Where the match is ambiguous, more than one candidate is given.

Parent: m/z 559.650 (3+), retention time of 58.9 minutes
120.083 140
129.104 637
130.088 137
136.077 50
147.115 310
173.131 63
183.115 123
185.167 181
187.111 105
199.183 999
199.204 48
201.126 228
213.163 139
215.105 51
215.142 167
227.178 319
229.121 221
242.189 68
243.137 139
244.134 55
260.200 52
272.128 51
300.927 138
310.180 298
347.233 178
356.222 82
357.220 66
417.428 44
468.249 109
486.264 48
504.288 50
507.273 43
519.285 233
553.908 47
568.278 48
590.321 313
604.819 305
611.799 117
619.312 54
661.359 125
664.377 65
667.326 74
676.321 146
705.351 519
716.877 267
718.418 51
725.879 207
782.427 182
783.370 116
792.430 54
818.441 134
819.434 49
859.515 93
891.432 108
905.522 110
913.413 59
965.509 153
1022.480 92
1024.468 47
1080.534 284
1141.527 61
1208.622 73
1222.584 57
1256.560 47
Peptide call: LLEIKDFLDAGDSIK
Confidence: 0.99
Not ruled out: none
Modifications: none; Formula: C76H125N17O25; Calculated mass: 1675.9033 Da; Explained intensity: 71%; Bond coverage: 13 of 14; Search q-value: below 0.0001; Observed mass: 1675.928 Da
Matched peaks:
147.12  y1
260.20  y2
347.23  y3
519.29  y5
590.32  y6
705.35  y7
818.44  y8
965.51  y9
1080.53  y10
1208.62  y11
604.82  y11 2+
661.36  y12 2+
725.88  y13 2+
782.43  y14 2+
227.18  b2
356.22  b3
129.10  y1-H2O
130.09  y1-NH3
242.19  y2-H2O
716.88  y13-H2O 2+
199.18  a2
173.13  internal SI-CO
183.12  internal SI-H2O
201.13  internal SI
215.14  internal LE-CO
229.12  internal LD
243.14  internal LE
244.13  internal KD
357.22  internal IKD
486.26  internal EIKD
504.29  internal IKDF
120.08  imm F

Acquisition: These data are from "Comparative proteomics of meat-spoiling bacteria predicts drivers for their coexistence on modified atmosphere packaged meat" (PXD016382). Sample conditions: material: bacterial cells; medium: meat simulation medium; time: exponential growth phase. Proteolysis: trypsin. Note that the data were acquired on Q Exactive HF-X with HCD fragmentation.